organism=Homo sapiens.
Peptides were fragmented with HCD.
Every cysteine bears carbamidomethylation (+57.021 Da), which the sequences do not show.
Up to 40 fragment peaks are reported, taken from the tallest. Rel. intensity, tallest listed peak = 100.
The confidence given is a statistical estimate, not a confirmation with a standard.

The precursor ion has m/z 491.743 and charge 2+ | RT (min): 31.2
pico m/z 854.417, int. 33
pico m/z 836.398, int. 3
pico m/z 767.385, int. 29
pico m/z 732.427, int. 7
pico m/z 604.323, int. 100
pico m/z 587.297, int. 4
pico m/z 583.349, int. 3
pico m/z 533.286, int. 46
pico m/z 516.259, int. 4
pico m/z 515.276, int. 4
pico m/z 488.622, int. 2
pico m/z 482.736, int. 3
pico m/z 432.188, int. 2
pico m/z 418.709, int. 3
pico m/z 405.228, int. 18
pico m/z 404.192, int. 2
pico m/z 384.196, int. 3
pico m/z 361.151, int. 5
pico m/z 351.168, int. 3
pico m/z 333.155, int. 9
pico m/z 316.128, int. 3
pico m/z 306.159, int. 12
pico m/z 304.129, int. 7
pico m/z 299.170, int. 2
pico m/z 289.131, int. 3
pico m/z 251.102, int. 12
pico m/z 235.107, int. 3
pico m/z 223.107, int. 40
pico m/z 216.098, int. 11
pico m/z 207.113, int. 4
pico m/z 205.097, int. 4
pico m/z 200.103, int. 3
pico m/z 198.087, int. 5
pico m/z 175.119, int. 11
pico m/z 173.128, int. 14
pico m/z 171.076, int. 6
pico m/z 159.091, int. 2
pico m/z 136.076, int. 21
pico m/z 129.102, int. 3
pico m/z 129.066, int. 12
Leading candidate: GASYAQVMR
ID confidence: 99%
PTMs: none
Share of listed intensity explained: 85%
Bond coverage: 7 of 8
Protein: Thioredoxin reductase 2, mitochondrial (TXNRD2, Q9NNW7)
Precursor neutral mass: 981.471 Da
Stretches of unproven order: G1-A2
Annotated peaks:
129.066: b2
136.076: imm(Y)
175.119: y1
198.087: b3-18
200.103: int. AQ
207.113: int. YA-28
216.098: b3
223.107: int. SY-28
235.107: int. YA
251.102: int. SY
289.131: y2-17
299.170: int. AQV
306.159: y2
361.151: b4-18
384.196: y6^2+
405.228: y3
418.709: y7-18^2+
432.188: b5-18
482.736: precursor-18^2+
515.276: y4-18
516.259: y4-17
533.286: y4
587.297: y5-17
604.323: y5
767.385: y6
854.417: y7